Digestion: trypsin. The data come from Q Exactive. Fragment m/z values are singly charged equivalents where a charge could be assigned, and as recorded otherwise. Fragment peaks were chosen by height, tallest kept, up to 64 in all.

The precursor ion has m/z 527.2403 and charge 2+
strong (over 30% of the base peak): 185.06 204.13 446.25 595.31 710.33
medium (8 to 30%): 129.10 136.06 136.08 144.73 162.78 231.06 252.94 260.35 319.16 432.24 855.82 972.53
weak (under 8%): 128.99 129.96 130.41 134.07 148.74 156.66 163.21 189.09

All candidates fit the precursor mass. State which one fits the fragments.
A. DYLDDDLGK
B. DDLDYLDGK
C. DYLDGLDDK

Option B: DDLDYLDGK. Per candidate, the matched b and y ions number 2 for A, 6 for B and 0 for C.

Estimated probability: 0.99
Interpreted peaks:
y1-H2O: 129.10
imm Y: 136.08
y2: 204.13
b2: 231.06
y3: 319.16
y4: 432.24
y5: 595.31
y6: 710.33